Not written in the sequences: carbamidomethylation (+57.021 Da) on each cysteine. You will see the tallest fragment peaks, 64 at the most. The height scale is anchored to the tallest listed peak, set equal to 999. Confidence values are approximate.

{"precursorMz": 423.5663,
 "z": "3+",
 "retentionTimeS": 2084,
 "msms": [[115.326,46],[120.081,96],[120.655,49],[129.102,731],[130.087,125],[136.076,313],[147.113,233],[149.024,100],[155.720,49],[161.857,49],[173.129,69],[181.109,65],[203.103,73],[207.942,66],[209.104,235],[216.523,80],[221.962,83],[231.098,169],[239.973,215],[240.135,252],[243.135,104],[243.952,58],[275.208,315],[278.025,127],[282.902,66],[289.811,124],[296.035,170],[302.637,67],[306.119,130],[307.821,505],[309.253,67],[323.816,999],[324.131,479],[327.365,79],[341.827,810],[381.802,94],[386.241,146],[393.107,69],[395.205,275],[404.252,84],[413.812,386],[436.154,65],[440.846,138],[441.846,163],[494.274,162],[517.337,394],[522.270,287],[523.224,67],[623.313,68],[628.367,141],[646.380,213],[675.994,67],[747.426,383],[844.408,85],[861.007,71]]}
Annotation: 147.113 (y1); 275.208 (y2); 404.252 (y3); 517.337 (y4); 646.380 (y5); 747.426 (y6); 209.104 (b2); 324.131 (b3); 522.270 (b5); 623.313 (b6); 129.102 (y1-H2O); 130.087 (y1-NH3); 386.241 (y3-H2O); 628.367 (y5-H2O); 306.119 (b3-H2O); 181.109 (a2); 494.274 (a5)
Proposed peptide: HADVVTELEKK (confidence 99%)
Modifications: none | Formula: C55H93N15O19 | Precursor error: -0.1 ppm | Explained intensity: 40% | Source protein: Repetitive organellar protein, putative (PBANKA_0301000, A0A509AHG7) | Location: 723-733 | Protein's organism: Plasmodium berghei | Observed mass: 1267.677 Da | Order taken from the database: H1-A2

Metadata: Taxonomy: Plasmodium berghei ANKA. The study examines how the cGMP-dependent protein kinase PKG controls calcium signals in malaria parasites through its partner protein ICM1. Phosphoproteomic analysis in Plasmodium berghei gametocytes maps a densely phosphorylated ICM1 region whose phosphorylation depends on PKG activity. Sample conditions: strain: ANKA. Proteins were cut into peptides with trypsin. Measurements were performed with Orbitrap Fusion Lumos as the instrument.